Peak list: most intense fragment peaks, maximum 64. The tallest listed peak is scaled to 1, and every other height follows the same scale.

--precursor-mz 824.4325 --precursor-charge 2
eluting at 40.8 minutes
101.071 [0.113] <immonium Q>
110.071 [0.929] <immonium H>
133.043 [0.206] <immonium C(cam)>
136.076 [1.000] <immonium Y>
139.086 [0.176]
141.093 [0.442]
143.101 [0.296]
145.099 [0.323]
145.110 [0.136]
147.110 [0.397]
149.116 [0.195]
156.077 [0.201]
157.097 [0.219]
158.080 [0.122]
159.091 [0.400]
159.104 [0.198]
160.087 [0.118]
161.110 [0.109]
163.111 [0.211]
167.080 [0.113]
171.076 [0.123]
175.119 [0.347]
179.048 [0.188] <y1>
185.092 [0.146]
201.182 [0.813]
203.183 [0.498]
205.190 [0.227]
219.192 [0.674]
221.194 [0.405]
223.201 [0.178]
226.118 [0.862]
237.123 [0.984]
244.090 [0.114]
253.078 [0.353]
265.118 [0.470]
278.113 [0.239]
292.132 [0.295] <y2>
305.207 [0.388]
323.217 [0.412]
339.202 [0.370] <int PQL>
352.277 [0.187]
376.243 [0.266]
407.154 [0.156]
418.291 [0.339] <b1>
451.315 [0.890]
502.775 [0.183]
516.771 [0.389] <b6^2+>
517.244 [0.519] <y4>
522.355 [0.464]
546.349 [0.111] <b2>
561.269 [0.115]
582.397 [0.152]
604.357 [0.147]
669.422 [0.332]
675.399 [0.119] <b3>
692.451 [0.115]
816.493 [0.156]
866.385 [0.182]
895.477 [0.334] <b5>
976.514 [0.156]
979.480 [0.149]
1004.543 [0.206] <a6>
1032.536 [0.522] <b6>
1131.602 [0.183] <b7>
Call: [+304.2054]-LQEGYHVPQLC[+57.0215]
Confidence: secure
Precursor error: +6.7 ppm; Share of listed intensity explained: 29%; Backbone bonds with an ion: 8 of 10; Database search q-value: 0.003; Order not fixed by the main ion series: G4-Y5, P8-Q9

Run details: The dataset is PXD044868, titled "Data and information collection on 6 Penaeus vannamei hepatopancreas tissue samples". This sample is of Penaeus vannamei origin. Sample details: material: hepatopancreas; treatment: white spot syndrome virus infection; time: 12 h post infection. Digest: trypsin. What were the spectra measured on? Q Exactive HF.